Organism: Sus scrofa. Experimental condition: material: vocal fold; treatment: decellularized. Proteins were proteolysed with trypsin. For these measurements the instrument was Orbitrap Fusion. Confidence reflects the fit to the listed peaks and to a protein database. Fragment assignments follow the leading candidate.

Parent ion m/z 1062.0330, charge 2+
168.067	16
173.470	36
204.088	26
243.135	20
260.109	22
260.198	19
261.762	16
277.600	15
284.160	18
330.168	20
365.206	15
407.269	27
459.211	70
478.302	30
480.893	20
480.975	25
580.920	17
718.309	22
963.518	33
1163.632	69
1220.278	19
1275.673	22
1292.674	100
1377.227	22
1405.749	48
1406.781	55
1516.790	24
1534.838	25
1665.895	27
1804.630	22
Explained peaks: 260.198 = y2+ +LK, 407.269 = y3+ +F, 478.302 = y4+ +A, 963.518 = y8+, 1163.632 = y10+ +SL, 1292.674 = y11+ +E, 1405.749 = y12+ +I, 330.168 = b3+ +TDL, 459.211 = b4+ +E, 718.309 = b6+ +MQ, 1516.790 = y13-NH3+, 243.135 = internal LE, 260.109 = internal MQ
Candidates, best first: {"TDLEMQIESLNEELAFLK": 0.99}
Formula: C93H151N21O33S
Calculated monoisotopic mass: 2122.0504 Da
Precursor mass error: +0.5 ppm
Matched intensity: 56%
Bonds covered: 9 of 17
Observed mass: 2122.051 Da
Order not fixed by the main ion series: T1-L3, M5-Q6, S9-L10, N11-L14, L17-K18